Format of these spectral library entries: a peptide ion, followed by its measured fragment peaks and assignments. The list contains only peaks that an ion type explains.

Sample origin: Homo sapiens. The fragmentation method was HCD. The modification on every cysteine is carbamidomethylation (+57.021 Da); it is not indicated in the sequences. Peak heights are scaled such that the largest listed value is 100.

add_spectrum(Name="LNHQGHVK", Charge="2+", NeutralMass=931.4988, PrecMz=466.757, peaks=[(110.0716,67,"H immonium"),(129.1024,100,"y(1)-H2O"),(130.0864,55,"y(1)-NH3"),(147.1128,65,"y(1)"),(211.1081,25,"b(2)-NH3"),(246.1815,33,"y(2)"),(294.1541,13,"int GHV"),(323.1442,24,"int HQG"),(335.6574,16,"b(6)-NH3++"),(344.1711,15,"b(6)++"),(347.1835,17,"b(3)-H2O"),(353.1921,52,"y(6)++"),(365.1940,26,"b(3)"),(401.7012,19,"y(7)-NH3++"),(410.2141,21,"y(7)++"),(440.2638,41,"y(4)"),(458.2442,17,"parent-NH3++"),(460.2047,21,"int HQGH"),(551.2939,34,"y(5)-NH3"),(568.3205,23,"y(5)"),(670.3087,22,"b(6)-NH3"),(687.3307,27,"b(6)"),(705.3795,44,"y(6)"),(819.4298,7,"y(7)")])
Conf.: 0.99